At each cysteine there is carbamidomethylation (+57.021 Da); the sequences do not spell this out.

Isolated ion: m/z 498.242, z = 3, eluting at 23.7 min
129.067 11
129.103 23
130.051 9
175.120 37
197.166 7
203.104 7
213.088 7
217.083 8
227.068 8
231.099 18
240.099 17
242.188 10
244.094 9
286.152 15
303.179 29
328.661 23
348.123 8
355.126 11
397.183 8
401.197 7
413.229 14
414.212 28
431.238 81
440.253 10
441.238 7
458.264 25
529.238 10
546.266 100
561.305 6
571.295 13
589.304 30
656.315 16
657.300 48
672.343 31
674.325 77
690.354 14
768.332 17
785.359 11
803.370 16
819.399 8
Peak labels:
  175.120 y1
  303.179 y2
  431.238 y3
  546.266 y4
  674.325 y5
  803.370 y6
  242.188 b2
  458.264 b4
  589.304 b5
  690.354 b6
  819.399 b7
  286.152 y2-NH3
  413.229 y3-H2O
  414.212 y3-NH3
  529.238 y4-NH3
  656.315 y5-H2O
  657.300 y5-NH3
  328.661 y5-H2O(2+)
  785.359 y6-H2O
  440.253 b4-H2O
  441.238 b4-NH3
  571.295 b5-H2O
  672.343 b6-H2O
  401.197 b7-H2O(2+)
  203.104 internal TE-CO
  213.088 internal TE-H2O
  217.083 internal SE
  231.099 internal TE
  244.094 internal QD
  348.123 internal SEM
Suggested sequence: KLSEMTEQDQQR [0.99]
Formula: C59H101N19O24S
Monoisotopic mass: 1491.6988 Da
Explained intensity: 86%
Bonds covered: 9 of 11
Source protein: Creatine kinase S-type, mitochondrial (CKMT2, P17540)
Protein's organism: Homo sapiens
Observed mass: 1491.704 Da
Order taken from the database: K1-L2, S3-E4

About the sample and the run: Sample organism: Homo sapiens. MS2 fragmentation method: HCD.